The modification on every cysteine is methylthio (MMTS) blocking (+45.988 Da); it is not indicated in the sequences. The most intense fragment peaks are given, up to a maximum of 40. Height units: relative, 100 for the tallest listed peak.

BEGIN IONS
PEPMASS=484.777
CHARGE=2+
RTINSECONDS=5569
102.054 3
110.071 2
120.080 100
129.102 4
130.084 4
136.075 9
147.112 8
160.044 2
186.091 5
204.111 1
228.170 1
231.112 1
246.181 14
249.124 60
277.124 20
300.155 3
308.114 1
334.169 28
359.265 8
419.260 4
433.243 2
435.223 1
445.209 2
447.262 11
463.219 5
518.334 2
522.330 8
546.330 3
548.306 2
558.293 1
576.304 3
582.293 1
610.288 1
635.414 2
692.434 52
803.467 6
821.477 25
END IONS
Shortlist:
1. FEGLYIVK (0.99)
Modifications: none; Molecular formula: C48H73N9O12; Theoretical neutral mass: 967.5379 Da; Cleavages seen: 7 of 7; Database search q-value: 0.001; Source protein: Apyrase-3 (apy-3, G4WZX9); Position in protein: 335-342; Neutral mass: 967.539 Da; Residues the ladder does not order: none
Fragment assignments:
y1	147.112
y2	246.181
y3	359.265
y4	522.330
y5	635.414
y6	692.434
y7	821.477
b5	610.288
y1-18	129.102
y1-17	130.084
y2-18	228.170
y7-18	803.467
a2	249.124
a5	582.293
internal-EGL	300.155
internal-GLYI	447.262
internal-EGLY	463.219
imm E	102.054
imm F	120.080
imm Y	136.075

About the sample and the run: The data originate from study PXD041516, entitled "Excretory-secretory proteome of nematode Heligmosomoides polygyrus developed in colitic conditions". The sample analysed here came from Heligmosomoides polygyrus bakeri. Sample conditions: material: excretory-secretory products; time: L4 stage (6 days post infection). The enzyme used for digestion was trypsin. The measurements were made on LTQ Orbitrap Elite.